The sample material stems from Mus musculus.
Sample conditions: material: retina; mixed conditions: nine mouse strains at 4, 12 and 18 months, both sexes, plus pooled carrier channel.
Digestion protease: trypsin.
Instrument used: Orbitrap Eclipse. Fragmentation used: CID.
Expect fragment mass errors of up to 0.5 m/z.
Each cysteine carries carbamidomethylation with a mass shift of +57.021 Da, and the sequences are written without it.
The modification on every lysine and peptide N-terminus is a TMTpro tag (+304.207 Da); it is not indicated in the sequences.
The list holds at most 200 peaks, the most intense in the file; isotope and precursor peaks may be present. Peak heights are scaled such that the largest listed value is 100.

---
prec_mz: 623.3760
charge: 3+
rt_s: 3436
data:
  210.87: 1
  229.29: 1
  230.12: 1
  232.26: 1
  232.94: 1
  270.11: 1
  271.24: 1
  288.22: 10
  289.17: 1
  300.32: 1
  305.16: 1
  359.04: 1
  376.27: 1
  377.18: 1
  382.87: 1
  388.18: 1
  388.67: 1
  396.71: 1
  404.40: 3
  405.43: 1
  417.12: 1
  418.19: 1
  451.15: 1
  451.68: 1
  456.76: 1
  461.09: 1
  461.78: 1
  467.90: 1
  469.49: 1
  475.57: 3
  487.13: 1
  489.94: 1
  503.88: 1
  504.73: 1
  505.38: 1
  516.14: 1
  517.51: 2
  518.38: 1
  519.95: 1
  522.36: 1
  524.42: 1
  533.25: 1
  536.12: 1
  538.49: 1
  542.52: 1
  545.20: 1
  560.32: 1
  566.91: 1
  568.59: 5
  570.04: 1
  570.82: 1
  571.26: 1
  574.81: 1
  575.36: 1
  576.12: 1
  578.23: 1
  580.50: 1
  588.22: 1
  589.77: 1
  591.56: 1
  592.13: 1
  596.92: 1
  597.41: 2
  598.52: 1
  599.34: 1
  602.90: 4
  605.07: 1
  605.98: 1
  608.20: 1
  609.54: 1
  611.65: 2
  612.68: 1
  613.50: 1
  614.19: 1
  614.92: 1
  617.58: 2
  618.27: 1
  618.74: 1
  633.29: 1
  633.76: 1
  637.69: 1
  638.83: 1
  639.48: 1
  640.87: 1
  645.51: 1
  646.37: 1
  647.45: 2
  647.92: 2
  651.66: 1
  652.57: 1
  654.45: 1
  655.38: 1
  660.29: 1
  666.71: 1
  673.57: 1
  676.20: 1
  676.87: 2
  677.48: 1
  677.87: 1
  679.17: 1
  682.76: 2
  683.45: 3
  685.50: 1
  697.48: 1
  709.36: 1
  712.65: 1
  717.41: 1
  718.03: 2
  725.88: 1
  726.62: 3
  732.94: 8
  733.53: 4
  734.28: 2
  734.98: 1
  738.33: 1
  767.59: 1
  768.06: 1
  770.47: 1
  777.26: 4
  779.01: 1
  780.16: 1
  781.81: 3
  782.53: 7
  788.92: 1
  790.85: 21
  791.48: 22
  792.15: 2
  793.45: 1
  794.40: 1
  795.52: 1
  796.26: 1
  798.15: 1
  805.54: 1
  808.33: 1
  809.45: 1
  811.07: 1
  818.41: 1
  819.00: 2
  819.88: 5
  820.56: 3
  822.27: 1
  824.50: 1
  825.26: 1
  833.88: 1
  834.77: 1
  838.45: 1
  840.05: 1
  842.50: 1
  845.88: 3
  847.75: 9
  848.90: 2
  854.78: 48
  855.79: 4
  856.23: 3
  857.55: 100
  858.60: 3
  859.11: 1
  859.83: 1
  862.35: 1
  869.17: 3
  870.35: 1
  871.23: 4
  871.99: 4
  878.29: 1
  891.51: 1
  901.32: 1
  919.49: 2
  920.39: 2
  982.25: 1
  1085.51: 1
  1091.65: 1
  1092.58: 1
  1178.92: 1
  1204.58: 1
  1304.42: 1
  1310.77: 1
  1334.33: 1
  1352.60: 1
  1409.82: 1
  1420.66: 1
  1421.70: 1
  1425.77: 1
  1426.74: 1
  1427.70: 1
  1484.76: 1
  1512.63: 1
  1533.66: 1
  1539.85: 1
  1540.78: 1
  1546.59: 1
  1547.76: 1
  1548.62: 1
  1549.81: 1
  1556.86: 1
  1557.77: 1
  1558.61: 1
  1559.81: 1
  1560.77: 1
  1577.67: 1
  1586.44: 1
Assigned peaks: 288.22: y(2), 733.53: y(7), 732.94: y(11)++, 404.40: b(1), 475.57: b(3)++, 568.59: b(5)++, 726.62: b(9)++, 790.85: b(10)++, 847.75: b(11)++, 602.90: b(6)-H2O++, 405.43: b(1) M+1
First choice: VLKGESAASEIR, 99%
PTMs: only the fixed ones
Precursor mass error: +2.0 ppm
Intensity explained: 19%
Backbone bonds with an ion: 6 of 11
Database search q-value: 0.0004
Observed mass: 1867.106 Da
Residues the ladder does not order: L2-K3, G4-E5, S6-S9